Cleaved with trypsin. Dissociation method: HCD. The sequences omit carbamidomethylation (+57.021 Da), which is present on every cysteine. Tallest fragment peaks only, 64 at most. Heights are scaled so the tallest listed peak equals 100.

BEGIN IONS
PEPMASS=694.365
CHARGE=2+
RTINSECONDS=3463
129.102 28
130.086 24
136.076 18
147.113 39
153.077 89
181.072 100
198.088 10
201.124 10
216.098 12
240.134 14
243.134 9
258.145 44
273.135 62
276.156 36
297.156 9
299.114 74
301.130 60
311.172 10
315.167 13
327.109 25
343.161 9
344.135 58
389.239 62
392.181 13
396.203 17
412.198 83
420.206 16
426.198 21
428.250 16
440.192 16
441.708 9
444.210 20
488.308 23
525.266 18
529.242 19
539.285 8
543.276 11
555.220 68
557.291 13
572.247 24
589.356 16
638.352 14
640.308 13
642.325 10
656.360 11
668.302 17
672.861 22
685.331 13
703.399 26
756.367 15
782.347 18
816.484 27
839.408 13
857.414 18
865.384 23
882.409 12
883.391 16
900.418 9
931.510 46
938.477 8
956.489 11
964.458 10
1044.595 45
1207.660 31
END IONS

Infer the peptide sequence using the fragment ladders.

The neutral mass is 1386.715 Da for the 2+ precursor at m/z 694.365.

y series read C-terminus first; origin at water plus a proton (19.018):
y1 147.113: +128.095 = K
y2 276.156: +129.043 = E
y3 389.239: +113.083 = L/I
y4 488.308: +99.069 = V
y5 589.356: +101.048 = T
y6 703.399: +114.043 = N
y7 816.484: +113.085 = L/I
y8 931.510: +115.026 = D
y9 1044.595: +113.085 = L/I
y10 1207.660: +163.065 = Y
From the final y ion to the full peptide (MH+): 180.06 = H with the terminal +43.01

b ladder from the N-terminus, baseline proton = 1.007:
b1 181.072: +180.065 = H with the terminal +43.01
b2 344.135: +163.063 = Y
b4 572.247: +228.112 = a mass that would fit D + L/I, or E + V, or M + P
b5 685.331: +113.084 = L/I
b7 900.418: +215.087 = a mass that would fit N + T, or Q + S

Assigned peptide [Carbamyl]-HYLDINTVLEK, theoretical mass 1386.714 Da. The steps do not tell L from I, so the letters chosen there are not shown by the ladders.

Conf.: 99%
Peak annotations: 129.102: y_1-H2O, 130.086: y_1-NH3, 136.076: imm Y, 147.113: y_1, 153.077: a_1, 181.072: b_1, 198.088: int(NT-H2O), 201.124: int(TV), 216.098: int(NT), 243.134: int(LE), 258.145: y_2-H2O, 276.156: y_2, 297.156: int(NTV-H2O), 315.167: int(NTV), 343.161: int(DIN), 344.135: b_2, 389.239: y_3, 392.181: int(YLD), 428.250: int(INTV), 441.708: b_7-H2O++, 444.210: int(DINT), 488.308: y_4, 572.247: b_4, 589.356: y_5, 685.331: b_5, 703.399: y_6, 782.347: b_6-NH3, 816.484: y_7, 882.409: b_7-H2O, 883.391: b_7-NH3, 900.418: b_7, 931.510: y_8, 1044.595: y_9, 1207.660: y_10